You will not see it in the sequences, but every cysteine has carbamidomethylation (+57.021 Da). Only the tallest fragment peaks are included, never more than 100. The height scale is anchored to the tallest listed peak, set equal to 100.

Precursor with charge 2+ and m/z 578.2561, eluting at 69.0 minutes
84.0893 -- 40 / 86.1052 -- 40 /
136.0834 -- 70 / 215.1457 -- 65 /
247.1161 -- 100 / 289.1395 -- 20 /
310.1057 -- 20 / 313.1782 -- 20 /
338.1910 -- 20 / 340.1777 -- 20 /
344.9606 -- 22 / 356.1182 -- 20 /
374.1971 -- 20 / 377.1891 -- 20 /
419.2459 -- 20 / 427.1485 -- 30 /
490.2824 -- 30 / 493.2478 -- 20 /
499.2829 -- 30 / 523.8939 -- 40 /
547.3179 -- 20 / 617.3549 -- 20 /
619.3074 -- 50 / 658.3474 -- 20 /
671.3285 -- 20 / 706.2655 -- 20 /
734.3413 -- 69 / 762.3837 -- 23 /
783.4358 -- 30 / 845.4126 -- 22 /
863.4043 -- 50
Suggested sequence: EYEDEAIMR [firm, 98%]
Modifications: none
Precursor mass error: +5.4 ppm
Matched intensity: 17%
Bond coverage: 4 of 8
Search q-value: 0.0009
Precursor neutral mass: 1154.498 Da
Order not fixed by the main ion series: E1-Y2, D4-E5, I7-R9
Peaks accounted for: [(419.2459, "y3"), (490.2824, "y4"), (734.3413, "y6"), (863.4043, "y7")]

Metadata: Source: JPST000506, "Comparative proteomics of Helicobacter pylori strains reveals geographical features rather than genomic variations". Recorded for this sample: organism: Helicobacter pylori. Digestion was done with trypsin.